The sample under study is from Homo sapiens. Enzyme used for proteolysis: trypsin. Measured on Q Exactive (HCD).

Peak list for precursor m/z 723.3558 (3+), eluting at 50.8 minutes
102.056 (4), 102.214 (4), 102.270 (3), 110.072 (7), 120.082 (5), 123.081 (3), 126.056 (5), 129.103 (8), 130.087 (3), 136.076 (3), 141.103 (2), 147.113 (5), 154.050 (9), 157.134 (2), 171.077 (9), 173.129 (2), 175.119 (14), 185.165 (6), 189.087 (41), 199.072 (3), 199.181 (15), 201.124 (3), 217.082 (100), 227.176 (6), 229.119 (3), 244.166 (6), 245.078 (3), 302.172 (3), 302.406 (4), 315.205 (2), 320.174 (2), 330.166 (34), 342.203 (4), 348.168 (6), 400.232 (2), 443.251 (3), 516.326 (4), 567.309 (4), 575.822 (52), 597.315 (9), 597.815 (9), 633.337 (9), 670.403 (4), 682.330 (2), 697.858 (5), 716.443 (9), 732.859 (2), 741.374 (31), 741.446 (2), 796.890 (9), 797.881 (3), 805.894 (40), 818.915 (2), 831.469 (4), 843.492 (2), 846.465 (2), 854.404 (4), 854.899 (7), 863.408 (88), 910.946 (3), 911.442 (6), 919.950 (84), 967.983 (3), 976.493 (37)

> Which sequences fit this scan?
SEILDESEDYRDTVVK[+114.0429]R, probability 99%

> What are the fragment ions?
217.082 b2
863.408 y13^2
919.950 y14^2
575.822 y8^2
189.087 a2
805.894 y12^2
976.493 y15^2
330.166 b3
741.374 y11^2
199.181 IL-CO internal
175.119 y1
716.443 y5
796.890 y12-H2O^2
633.337 y9^2
854.899 y13-NH3^2
227.176 IL internal
911.442 y14-NH3^2
697.858 y10^2
102.056 imm E
854.404 y13-H2O^2
342.203 ILD internal
831.469 y6
567.309 y8-NH3^2
516.326 y3
967.983 y15-NH3^2
302.172 a3
136.076 imm Y
201.124 TV internal
229.119 LD internal
910.946 y14-H2O^2
443.251 b4
199.072 b2-H2O
245.078 DE internal
173.129 TV-CO internal
400.232 y2-NH3
732.859 y11-NH3^2
320.174 YR internal

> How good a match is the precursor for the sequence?
Referenced to the computed m/z of 723.3537, the error is +2.9 ppm.